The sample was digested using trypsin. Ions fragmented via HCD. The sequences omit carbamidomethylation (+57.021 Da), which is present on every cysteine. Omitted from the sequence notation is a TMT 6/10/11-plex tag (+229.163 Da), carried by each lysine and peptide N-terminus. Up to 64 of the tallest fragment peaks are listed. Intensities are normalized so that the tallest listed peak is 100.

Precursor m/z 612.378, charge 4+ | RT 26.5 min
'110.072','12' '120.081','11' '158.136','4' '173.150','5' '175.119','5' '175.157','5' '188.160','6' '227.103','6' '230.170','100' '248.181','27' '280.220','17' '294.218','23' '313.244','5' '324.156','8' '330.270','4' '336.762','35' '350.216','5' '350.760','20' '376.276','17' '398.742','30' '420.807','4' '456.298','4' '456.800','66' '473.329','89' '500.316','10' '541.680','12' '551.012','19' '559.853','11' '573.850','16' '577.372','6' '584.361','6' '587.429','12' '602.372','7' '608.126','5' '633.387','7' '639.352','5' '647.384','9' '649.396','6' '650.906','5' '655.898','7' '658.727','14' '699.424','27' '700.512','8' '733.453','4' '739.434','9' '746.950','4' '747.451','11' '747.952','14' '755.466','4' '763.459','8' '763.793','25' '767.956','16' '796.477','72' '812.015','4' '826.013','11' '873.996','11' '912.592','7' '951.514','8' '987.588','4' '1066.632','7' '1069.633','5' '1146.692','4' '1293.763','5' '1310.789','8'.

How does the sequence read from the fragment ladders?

Since the precursor at m/z 612.378 has charge 4+, its neutral mass is 2445.483 Da.

y-ion series, C-terminus onward, starting at 19.018 (water plus a proton):
y1 376.276: +357.258 = K(+229.16)
y2 473.329: +97.053 = P
y3 602.372: +129.043 = E
y4 699.424: +97.052 = P
y5 796.477: +97.053 = P
Whole peptide (MH+) minus the last y ion: 1650.01 = an open gap

Reading the b ions from the N-terminus, with a proton (1.007) as the start:
b1 587.429: +586.422 = K(+229.16) with the terminal +229.16
b2 700.512: +113.083 = L/I
b4 912.592: +212.080 = a gap, perhaps D + P
b6 1146.692: +234.100 = a gap, perhaps A + Y, or F + S, or H + P
b7 1293.763: +147.071 = F

Given the precursor mass, the b ion at 1293.763 and the y ion at 796.477 break bonds that are 357.26 apart: K(+229.16)

That gives KL(212.080 Da)(234.100 Da)FKPPEPK; these steps do not settle the rest. L is written for L/I.

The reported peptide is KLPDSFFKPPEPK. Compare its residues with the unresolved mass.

212.080 Da is PD, whose residues add up to 212.080.
234.100 Da is SF, whose residues add up to 234.100.
Its calculated mass is 2445.481 Da, and the precursor gives 2445.483.

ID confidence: very high
Annotated peaks: {"imm. F": 120.081, "internal-PE": 227.103, "whole tag": 230.170, "b_1^2+": 294.218, "internal-PPE": 324.156, "y_4^2+": 350.216, "b_2^2+": 350.760, "y_1": 376.276, "y_5^2+": 398.742, "y_2-17": 456.298, "b_4^2+": 456.800, "y_2": 473.329, "b_5^2+": 500.316, "b_8^3+": 551.012, "b_6^2+": 573.850, "y_6^2+": 577.372, "y_3-18": 584.361, "b_1": 587.429, "y_3": 602.372, "precursor-17^4+": 608.126, "b_7^2+": 647.384, "y_7^2+": 650.906, "b_11^3+": 658.727, "y_4": 699.424, "b_2": 700.512, "internal-SFFK": 739.434, "y_9^2+": 767.956, "y_5": 796.477, "b_8^2+": 826.013, "y_11^2+": 873.996, "b_4": 912.592, "internal-PDSFFK": 951.514, "b_11^2+": 987.588, "b_6": 1146.692, "b_7": 1293.763}